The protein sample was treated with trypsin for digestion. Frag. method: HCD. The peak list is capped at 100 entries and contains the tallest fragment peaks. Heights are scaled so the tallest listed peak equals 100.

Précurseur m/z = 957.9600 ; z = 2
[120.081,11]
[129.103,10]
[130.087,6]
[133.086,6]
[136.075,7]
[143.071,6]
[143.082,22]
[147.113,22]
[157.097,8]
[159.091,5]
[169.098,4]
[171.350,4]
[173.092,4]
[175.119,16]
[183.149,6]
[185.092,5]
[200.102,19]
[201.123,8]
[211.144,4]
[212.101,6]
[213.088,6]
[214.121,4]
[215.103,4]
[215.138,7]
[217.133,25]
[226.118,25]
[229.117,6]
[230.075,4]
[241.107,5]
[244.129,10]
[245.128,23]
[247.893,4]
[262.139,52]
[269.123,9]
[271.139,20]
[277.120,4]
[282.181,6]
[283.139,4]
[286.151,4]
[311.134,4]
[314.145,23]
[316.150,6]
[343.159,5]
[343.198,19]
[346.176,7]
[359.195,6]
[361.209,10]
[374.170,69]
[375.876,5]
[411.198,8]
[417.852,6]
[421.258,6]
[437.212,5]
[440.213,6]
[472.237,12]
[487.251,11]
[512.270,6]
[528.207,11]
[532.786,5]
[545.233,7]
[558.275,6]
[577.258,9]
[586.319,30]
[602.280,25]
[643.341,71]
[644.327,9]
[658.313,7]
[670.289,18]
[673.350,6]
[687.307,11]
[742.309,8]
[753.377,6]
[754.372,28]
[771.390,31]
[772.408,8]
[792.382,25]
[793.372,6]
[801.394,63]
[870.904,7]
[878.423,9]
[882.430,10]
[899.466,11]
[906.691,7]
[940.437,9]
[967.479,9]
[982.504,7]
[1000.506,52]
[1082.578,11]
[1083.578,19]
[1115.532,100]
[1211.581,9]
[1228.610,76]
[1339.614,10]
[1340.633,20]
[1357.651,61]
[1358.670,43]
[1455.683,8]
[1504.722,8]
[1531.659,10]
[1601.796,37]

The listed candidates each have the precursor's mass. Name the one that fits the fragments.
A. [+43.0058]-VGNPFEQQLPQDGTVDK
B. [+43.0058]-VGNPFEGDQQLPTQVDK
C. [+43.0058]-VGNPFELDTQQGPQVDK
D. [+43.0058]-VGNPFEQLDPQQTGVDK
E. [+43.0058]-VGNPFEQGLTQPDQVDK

Choice C, [+43.0058]-VGNPFELDTQQGPQVDK.

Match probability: 99%
Interpreted peaks: 1115.53 y10; 1228.61 y11; 643.34 y6; 374.17 PFE internal; 801.39 y14^2; 1357.65 y12; 262.14 y2; 1000.51 y9; 1601.80 y14; 771.39 y7; 586.32 y5; 754.37 y7-17; 217.13 PF-28 internal; 226.12 PQ internal; 792.38 y14-18^2; 602.28 PFELD internal; 314.15 b3; 245.13 PF internal; 147.11 y1; 143.08 b1; 1340.63 y12-17; 200.10 b2; 343.20 y3-18; 670.29 b6-17; 472.24 y4-17; 487.25 PFEL internal; 899.47 y8; 687.31 b6; 120.08 imm F; 361.21 y3; 882.43 y8-17; 129.10 y1-18; 244.13 y2-18; 1211.58 y11-17; 878.42 y16-17^2; 269.12 GNP internal; 201.12 LD-28 internal; 411.20 b4; 1504.72 y13; 982.50 y9-18; 229.12 LD internal; 558.28 b5; 753.38 y7-18; 130.09 y1-17; 212.10 NP internal; 440.21 PQVD internal; 343.16 QVD internal; 215.10 VD internal; 286.15 a3; 283.14 QGP internal; 277.12 FE internal